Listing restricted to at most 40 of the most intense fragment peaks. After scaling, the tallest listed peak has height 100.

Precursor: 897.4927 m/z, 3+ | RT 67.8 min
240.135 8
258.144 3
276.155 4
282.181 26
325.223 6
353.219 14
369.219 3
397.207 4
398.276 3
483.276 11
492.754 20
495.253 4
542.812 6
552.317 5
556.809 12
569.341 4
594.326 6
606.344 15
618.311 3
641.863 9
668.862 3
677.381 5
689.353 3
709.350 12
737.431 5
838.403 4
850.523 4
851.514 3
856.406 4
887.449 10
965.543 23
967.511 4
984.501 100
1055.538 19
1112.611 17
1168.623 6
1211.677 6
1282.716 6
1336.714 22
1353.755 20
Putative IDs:
  K(+58.01)LVGNPALDFVAAPALAPPTAQVDEK (30%)
  (+58.01)-KLVGNPALDFVAAPALAPPTAQVDEK (5%)
The fragments leave the site open.
Precursor neutral mass: 2689.456 Da
Explained peaks (first sequence): int AAP = 240.14 | y(2)-H2O = 258.14 | y(2) = 276.16 | b(2)-H2O = 282.18 | int APAL = 353.22 | int PALD = 397.21 | y(9)²⁺ = 492.75 | b(5)-H2O = 552.32 | int PPTAQV = 594.33 | y(5) = 618.31 | y(13)²⁺ = 668.86 | y(6) = 689.35 | y(8) = 887.45 | y(9) = 984.50 | y(10) = 1055.54 | y(11) = 1168.62 | y(13) = 1336.71

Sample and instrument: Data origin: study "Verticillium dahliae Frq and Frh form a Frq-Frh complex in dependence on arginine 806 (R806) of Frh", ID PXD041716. Sample from Verticillium dahliae JR2. Mycelia grown 2 days in simulated xylem medium in light; GFP-trap pull-down; chloroform-methanol extraction; trypsin digestion with RapiGest; StageTip cleanup; LC-MS/MS on Q Exactive HF (HCD); MaxQuant/Perseus label-free analysis. Experimental condition: strain: JR2; material: mycelium; medium: simulated xylem medium (liquid); time: 2 days. The protease here was trypsin. The instrument was Q Exactive HF, and the fragmentation method was HCD.